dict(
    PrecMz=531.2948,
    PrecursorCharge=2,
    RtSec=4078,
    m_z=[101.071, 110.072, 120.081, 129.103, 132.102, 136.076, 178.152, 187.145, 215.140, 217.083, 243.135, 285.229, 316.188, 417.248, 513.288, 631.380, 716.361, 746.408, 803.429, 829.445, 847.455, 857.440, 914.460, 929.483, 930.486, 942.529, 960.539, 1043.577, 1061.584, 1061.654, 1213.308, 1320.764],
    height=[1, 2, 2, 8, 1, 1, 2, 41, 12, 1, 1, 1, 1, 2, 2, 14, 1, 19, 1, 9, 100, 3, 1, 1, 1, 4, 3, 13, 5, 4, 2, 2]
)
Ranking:
- TLTDTLREL (prob. 99%)
Mods: none
Molecular formula: C45H80N12O17
Theoretical neutral mass: 1060.5764 Da
Bond coverage: 6 of 8
Protein's organism: Homo sapiens
Marked peaks:
132.102: y1+
417.248: y3+
631.380: y5+
746.408: y6+
847.455: y7+
960.539: y8+
215.140: b2+
316.188: b3+
930.486: b8+
243.135: y2-H2O+
829.445: y7-H2O+
942.529: y8-H2O+
187.145: a2+
1061.584: parent+
217.083: internal-TD

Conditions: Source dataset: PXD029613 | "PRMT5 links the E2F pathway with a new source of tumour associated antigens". The sample material stems from Homo sapiens. Sample conditions: strain: HCT116; material: colon cancer cells. There was no protease digestion in this experiment. Acquired on Orbitrap Fusion Lumos.